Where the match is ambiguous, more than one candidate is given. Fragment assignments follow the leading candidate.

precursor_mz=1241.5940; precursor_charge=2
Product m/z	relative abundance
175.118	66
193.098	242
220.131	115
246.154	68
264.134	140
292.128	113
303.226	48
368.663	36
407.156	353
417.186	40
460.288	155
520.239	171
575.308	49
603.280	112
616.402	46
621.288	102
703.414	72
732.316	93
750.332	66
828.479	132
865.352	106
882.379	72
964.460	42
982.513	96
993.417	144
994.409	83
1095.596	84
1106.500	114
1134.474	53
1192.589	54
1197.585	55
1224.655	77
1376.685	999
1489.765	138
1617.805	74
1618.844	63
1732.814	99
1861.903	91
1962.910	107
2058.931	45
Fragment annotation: 175.118 y1 +R | 246.154 y2 +A | 460.288 y4 +TI | 575.308 y5 +D | 703.414 y6 +K | 1192.589 y10 | 1376.685 y12 +PS | 1489.765 y13 +L | 1617.805 y14 +Q | 1861.903 y16 +ED | 1962.910 y17 +T | 292.128 b2 +(+57.02)-YA | 407.156 b3 +D | 520.239 b4 +L | 621.288 b5 +T | 750.332 b6 +E | 865.352 b7 +D | 993.417 b8 +Q | 1106.500 b9 +L | 603.280 b5-H2O | 732.316 b6-H2O | 193.098 a1 | 264.134 a2
Proposed peptide: (+57.02)-YADLTEDQLPSC(+57.02)ESLKDTIAR
Estimated confidence: likely, 70%
Close rivals: another sequence or form (long shot, 30%)
Measured neutral mass: 2481.173 Da

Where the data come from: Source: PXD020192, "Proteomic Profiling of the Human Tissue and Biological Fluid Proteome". In terms of species, the sample is from Homo sapiens. Experimental condition: material: medulla oblongata; clinical group: normal. The sample was digested using trypsin. Precursors were fragmented using HCD; instrument: Q Exactive HF.